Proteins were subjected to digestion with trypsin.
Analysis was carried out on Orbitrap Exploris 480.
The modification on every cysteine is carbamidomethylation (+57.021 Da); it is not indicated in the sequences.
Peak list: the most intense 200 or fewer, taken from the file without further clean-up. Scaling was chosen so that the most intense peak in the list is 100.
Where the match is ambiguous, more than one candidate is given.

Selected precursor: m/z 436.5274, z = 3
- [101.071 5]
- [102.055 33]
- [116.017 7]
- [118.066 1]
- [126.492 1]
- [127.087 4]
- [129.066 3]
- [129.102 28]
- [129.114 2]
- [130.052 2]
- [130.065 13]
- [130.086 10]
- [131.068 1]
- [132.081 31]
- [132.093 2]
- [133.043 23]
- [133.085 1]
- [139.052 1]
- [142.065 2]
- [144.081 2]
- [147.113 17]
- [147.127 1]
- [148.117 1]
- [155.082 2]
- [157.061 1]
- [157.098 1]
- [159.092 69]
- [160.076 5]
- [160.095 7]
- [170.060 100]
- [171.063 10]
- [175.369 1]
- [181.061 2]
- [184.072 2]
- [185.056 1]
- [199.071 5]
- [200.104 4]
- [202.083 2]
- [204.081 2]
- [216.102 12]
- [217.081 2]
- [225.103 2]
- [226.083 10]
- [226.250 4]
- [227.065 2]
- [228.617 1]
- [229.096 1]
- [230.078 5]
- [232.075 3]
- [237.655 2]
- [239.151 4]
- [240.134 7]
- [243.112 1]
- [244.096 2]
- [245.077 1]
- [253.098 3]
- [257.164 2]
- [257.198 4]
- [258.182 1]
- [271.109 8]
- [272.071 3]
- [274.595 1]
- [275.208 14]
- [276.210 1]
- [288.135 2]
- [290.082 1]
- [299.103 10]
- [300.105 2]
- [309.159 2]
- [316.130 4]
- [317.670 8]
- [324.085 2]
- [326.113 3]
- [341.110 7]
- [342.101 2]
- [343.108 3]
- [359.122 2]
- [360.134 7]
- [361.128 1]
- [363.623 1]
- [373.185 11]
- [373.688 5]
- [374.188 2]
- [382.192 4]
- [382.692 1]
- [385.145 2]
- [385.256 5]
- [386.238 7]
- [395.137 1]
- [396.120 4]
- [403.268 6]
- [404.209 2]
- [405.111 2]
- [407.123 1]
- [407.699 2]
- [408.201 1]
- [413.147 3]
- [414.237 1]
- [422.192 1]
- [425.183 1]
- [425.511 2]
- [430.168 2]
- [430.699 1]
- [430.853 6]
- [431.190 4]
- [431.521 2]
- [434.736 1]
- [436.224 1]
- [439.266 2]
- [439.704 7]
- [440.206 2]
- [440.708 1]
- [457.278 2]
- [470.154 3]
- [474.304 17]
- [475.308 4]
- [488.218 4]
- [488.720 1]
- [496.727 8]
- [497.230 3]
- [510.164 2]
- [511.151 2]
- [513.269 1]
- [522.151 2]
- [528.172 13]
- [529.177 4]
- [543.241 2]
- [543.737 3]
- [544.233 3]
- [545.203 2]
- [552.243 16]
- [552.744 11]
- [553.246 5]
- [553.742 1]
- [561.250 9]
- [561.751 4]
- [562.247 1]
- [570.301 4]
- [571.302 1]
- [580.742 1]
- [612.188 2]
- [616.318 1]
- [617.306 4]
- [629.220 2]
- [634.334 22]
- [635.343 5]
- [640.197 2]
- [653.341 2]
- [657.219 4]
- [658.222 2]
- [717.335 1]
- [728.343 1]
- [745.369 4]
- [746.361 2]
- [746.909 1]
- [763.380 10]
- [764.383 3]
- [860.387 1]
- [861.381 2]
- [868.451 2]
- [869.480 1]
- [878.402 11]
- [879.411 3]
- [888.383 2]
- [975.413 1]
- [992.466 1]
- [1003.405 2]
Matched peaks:
147.11 → y(1) +K
275.21 → y(2) +K
403.27 → y(3) +Q
474.30 → y(4) +A
237.66 → y(4)(2+)
634.33 → y(5) +C
317.67 → y(5)(2+)
763.38 → y(6) +E
382.19 → y(6)(2+)
878.40 → y(7) +D
439.70 → y(7)(2+)
496.73 → y(8)(2+) +N
561.25 → y(9)(2+) +E
316.13 → b(2) +WE
430.17 → b(3) +N
545.20 → b(4) +D
129.10 → y(1)-H2O
130.09 → y(1)-NH3
257.20 → y(2)-H2O
258.18 → y(2)-NH3
385.26 → y(3)-H2O
386.24 → y(3)-NH3
457.28 → y(4)-NH3
617.31 → y(5)-NH3
309.16 → y(5)-NH3(2+)
745.37 → y(6)-H2O
746.36 → y(6)-NH3
373.19 → y(6)-H2O(2+)
860.39 → y(7)-H2O
861.38 → y(7)-NH3
430.70 → y(7)-H2O(2+)
975.41 → y(8)-NH3
488.22 → y(8)-NH3(2+)
552.24 → y(9)-H2O(2+)
413.15 → b(3)-NH3
528.17 → b(4)-NH3
657.22 → b(5)-NH3
288.14 → a(2)
430.85 → precursor-NH3(3+)
200.10 → int. AQ
202.08 → int. ND-CO
204.08 → int. CA-CO
217.08 → int. DE-CO
227.07 → int. DE-H2O
230.08 → int. ND
232.08 → int. CA
245.08 → int. DE
272.07 → int. EC-H2O
290.08 → int. EC
341.11 → int. END-H2O
359.12 → int. END
360.13 → int. CAQ
405.11 → int. DEC
101.07 → immonium Q
102.06 → immonium E
133.04 → immonium C(cam)
159.09 → immonium W
148.12 → y(1) M+1
160.10 → immonium W M+1
276.21 → y(2) M+1
373.69 → y(6)-H2O(2+) M+1
374.19 → y(6)-H2O(2+) M+2
382.69 → y(6)(2+) M+1
431.19 → precursor-NH3(3+) M+1
431.52 → precursor-NH3(3+) M+2
440.21 → y(7)(2+) M+1
440.71 → y(7)(2+) M+2
475.31 → y(4) M+1
488.72 → y(8)-NH3(2+) M+1
497.23 → y(8)(2+) M+1
529.18 → b(4)-NH3 M+1
552.74 → y(9)-H2O(2+) M+1
553.25 → y(9)-H2O(2+) M+2
553.74 → y(9)-H2O(2+) M+3
561.75 → y(9)(2+) M+1
635.34 → y(5) M+1
658.22 → b(5)-NH3 M+1
764.38 → y(6) M+1
879.41 → y(7) M+1
Hits:
#1 WENDECAQKK | near certain
Modified residues: only the fixed ones
Calculated monoisotopic mass: 1306.5612 Da
Precursor error: -0.6 ppm
Measured neutral mass: 1306.560 Da
Residues the ladder does not order: none